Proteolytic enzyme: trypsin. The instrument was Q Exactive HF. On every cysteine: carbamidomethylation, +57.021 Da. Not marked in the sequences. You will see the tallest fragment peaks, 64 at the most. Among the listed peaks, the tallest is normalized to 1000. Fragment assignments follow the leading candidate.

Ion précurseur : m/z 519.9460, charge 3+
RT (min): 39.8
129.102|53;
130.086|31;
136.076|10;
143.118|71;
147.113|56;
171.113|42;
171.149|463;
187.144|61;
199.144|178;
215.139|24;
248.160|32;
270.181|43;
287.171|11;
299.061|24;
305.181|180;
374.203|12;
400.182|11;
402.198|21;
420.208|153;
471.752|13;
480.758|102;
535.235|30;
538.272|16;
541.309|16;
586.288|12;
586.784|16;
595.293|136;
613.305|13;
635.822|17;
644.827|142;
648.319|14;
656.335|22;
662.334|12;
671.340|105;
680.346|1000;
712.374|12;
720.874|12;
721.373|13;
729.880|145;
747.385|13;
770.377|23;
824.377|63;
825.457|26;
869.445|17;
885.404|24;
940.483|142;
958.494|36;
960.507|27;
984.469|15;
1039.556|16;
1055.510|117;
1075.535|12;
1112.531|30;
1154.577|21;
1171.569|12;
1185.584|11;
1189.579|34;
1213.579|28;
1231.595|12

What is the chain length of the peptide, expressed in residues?
15 residues.

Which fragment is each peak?
147.113 = y1 | 248.160 = y2 | 305.181 = y3 | 420.208 = y4 | 535.235 = y5 | 648.319 = y6 | 747.385 = y7 | 960.507 = y9 | 480.758 = y9++ | 1075.535 = y10 | 538.272 = y10++ | 1189.579 = y11 | 595.293 = y11++ | 644.827 = y12++ | 680.346 = y13++ | 729.880 = y14++ | 199.144 = b2 | 270.181 = b3 | 129.102 = y1-H2O | 130.086 = y1-NH3 | 287.171 = y3-H2O | 402.198 = y4-H2O | 471.752 = y9-H2O++ | 1171.569 = y11-H2O | 586.288 = y11-H2O++ | 586.784 = y11-NH3++ | 635.822 = y12-H2O++ | 671.340 = y13-H2O++ | 720.874 = y14-H2O++ | 721.373 = y14-NH3++ | 171.149 = a2 | 143.118 = int(VA-CO) | 171.113 = int(VA) | 400.182 = int(AVND)

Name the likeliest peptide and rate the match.
VVAVNDGRVLDN[Deamidated]GTK
Certainty: 99%

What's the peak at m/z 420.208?
m/z 420.208 corresponds to y4, i.e. the last 4 residues (NGTK), charge 1+.

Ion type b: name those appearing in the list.
b2 and b3.